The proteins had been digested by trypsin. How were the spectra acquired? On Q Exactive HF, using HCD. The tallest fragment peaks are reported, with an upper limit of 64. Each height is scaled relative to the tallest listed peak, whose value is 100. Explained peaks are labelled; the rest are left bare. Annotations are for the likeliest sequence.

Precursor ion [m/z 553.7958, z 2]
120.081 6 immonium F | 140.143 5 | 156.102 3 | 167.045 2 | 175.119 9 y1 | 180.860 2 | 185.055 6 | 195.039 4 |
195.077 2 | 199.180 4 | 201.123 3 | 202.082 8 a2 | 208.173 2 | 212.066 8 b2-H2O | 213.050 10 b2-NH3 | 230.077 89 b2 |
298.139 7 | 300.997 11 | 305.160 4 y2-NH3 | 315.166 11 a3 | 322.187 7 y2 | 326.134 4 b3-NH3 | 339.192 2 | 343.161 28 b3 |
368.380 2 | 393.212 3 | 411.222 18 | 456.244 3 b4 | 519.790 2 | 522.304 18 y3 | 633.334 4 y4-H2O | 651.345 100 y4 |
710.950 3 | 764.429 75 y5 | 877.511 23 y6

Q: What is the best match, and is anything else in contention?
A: DNLIEK(lac)FR, probability 90%